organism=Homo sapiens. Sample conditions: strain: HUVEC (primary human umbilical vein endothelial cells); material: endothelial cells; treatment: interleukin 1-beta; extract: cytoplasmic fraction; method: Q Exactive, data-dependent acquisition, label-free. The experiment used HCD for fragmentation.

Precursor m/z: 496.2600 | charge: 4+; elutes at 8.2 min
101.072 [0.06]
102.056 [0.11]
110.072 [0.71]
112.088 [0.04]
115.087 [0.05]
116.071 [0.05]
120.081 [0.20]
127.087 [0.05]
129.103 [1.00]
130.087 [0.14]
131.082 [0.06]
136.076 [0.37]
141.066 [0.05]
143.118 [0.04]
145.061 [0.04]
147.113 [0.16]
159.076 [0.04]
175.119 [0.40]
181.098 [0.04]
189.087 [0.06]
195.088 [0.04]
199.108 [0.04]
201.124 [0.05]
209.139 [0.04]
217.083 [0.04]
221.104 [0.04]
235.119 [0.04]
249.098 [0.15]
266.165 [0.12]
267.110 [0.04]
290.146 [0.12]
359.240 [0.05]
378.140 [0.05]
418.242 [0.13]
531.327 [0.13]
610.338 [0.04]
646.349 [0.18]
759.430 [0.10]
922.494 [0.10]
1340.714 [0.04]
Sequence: ASEEHLKQHYIDLKDR (very strong, 99%)
Formula: C86H136N26O28; Monoisotopic mass: 1981.0017 Da; Mass error: +4.6 ppm; Matched intensity: 58%; Backbone bonds with an ion: 8 of 15; Precursor neutral mass: 1981.011 Da; Residues the ladder does not order: A1-S2, E3-H9
Peak assignments:
Imm-H 110.07
y1 175.12
Imm-Y 136.08
y5 646.35
int. EH-H2O 249.10
y3 418.24
y4 531.33
y4²⁺ 266.17
y2 290.15
Imm-E 102.06
y6 759.43
y7 922.49
int. SE-CO 189.09
Imm-Q 101.07
a2 131.08
b2-H2O 141.07
int. EH 267.11
b2 159.08
Imm-R-NH3 112.09
int. SE 217.08